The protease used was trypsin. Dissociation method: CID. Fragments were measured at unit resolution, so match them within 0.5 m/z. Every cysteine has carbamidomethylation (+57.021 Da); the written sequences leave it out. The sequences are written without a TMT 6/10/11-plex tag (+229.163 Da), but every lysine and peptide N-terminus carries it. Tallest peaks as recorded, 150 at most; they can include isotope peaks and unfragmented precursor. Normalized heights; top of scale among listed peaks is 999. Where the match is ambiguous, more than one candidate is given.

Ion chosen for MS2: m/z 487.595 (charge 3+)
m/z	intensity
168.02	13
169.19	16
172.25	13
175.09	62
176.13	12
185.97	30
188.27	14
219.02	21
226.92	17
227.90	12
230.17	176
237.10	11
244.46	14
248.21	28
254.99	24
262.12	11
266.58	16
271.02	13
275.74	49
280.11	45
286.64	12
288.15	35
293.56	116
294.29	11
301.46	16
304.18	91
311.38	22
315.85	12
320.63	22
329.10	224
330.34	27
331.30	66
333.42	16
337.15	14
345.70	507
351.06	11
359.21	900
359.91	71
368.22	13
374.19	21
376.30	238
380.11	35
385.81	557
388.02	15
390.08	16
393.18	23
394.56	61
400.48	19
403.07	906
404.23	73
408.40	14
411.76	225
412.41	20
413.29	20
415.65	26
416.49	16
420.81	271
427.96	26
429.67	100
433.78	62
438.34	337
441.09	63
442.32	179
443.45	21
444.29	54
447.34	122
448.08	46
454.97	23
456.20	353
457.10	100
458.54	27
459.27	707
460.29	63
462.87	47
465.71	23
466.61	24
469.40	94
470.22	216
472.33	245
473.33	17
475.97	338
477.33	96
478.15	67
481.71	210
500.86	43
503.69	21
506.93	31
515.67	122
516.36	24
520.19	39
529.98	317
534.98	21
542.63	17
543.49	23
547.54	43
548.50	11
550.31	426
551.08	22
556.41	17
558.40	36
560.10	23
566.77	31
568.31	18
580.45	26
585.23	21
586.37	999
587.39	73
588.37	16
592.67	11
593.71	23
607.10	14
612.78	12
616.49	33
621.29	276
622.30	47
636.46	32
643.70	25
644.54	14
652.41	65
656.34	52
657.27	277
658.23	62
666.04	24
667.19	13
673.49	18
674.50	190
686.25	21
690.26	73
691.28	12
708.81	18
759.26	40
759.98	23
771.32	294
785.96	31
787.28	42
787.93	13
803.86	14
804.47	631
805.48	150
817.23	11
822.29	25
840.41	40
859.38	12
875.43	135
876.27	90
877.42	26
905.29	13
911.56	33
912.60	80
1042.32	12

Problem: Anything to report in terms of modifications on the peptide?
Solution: Modified: yes (dehydration on S6).

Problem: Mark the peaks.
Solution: 175.09 is y1, 304.18 is y2, 550.31 is y4, 621.29 is y5, 690.26 is y6, 345.70 is y6^2, 804.47 is y7, 875.43 is y8, 438.34 is y8^2, 359.21 is b1, 586.37 is b3, 657.27 is b4, 771.32 is b5, 840.41 is b6, 420.81 is b6^2, 911.56 is b7, 456.20 is b7^2, 529.98 is b8^2, 470.22 is b2-NH3, 411.76 is b6-H2O^2, 447.34 is b7-H2O^2, 459.27 is a2, 403.07 is y3 or y7^2, 481.71 is precursor-H2O^3, 587.39 is b3+i, 622.30 is y5+i, 658.23 is b4+i, 691.28 is y6+i, 805.48 is y7+i, 876.27 is y8+i

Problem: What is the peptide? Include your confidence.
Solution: EQVANS[-18.0106]AFVER (probable)

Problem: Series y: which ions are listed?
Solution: y1, y2, y4, y5, y6, y7 and y8.